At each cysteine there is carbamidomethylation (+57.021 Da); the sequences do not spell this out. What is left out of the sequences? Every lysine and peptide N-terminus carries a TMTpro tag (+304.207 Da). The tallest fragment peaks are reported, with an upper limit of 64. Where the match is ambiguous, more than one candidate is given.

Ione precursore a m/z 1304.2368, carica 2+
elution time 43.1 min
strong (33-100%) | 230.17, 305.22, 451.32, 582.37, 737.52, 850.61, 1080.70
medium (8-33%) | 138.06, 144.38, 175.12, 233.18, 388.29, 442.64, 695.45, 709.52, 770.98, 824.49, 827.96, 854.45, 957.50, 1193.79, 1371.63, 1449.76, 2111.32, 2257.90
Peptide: KLTELSMQDEELMK - confident, 99%
Modified residues: only the fixed ones
Formula: C95[13C]21H198N20[15N]6O35S2
Error: +4.2 ppm
Intensity explained: 58%
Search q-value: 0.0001
Measured neutral mass: 2606.459 Da
Peak labels: intact tag at 305.22; y1 at 451.32; y2 at 582.37; y3 at 695.45; a1 at 709.52; b1 at 737.52; y4 at 824.49; b9^2 at 827.96; b2 at 850.61; b4 at 1080.70; b5 at 1193.79

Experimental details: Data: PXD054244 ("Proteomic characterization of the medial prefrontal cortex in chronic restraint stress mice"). Species of origin: Mus musculus. Proteins were subjected to digestion with trypsin. The mass spectrometer used for acquisition was Orbitrap Fusion Lumos.